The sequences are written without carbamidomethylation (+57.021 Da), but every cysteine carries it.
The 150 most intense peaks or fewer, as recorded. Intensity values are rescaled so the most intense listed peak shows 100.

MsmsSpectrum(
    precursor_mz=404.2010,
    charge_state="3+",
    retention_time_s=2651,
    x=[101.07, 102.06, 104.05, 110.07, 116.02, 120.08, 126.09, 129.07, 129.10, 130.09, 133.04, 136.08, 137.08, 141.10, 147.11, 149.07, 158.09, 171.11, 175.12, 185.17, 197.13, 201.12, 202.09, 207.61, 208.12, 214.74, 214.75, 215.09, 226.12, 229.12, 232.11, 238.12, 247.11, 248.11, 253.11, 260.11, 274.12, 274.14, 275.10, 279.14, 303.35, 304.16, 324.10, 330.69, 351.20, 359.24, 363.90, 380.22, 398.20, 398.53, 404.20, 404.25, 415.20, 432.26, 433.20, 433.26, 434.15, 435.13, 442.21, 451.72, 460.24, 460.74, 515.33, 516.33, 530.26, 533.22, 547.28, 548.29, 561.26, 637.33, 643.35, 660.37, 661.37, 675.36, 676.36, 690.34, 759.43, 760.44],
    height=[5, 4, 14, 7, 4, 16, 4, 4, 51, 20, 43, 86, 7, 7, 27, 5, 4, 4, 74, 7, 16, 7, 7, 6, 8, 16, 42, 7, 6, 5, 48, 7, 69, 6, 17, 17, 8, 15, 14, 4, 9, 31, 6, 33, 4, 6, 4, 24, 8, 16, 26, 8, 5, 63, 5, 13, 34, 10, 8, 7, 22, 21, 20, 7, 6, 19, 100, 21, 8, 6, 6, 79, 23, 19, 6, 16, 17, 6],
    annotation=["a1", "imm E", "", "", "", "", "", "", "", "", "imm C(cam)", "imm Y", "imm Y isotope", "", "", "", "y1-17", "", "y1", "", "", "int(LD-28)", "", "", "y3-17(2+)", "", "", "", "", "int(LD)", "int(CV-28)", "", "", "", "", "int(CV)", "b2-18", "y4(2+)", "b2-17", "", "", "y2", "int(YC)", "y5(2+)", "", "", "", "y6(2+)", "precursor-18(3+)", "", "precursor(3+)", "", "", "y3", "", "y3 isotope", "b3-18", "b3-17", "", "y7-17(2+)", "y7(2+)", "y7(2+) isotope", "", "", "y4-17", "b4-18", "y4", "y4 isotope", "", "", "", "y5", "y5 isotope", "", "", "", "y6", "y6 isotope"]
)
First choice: QYCVLDKER 99%
Molecular formula: C51H83N15O17S | Precursor mass error: -0.0 ppm | Explained intensity: 64% | Bonds covered: 7 of 8 | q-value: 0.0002 | Source protein: Indolepyruvate oxidoreductase subunit IorA (NAMH_0992, B9L9T4) | Protein positions: 524-532 | Neutral mass: 1209.581 Da | Order not shown by the fragments: Q1-Y2

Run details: The sample analysed here came from Nautilia sp. PV-1. Sample details: strain: PV-1; material: cells; genome: NZ_CP026530. Proteolysis was carried out with trypsin. Acquisition instrument: Q Exactive HF.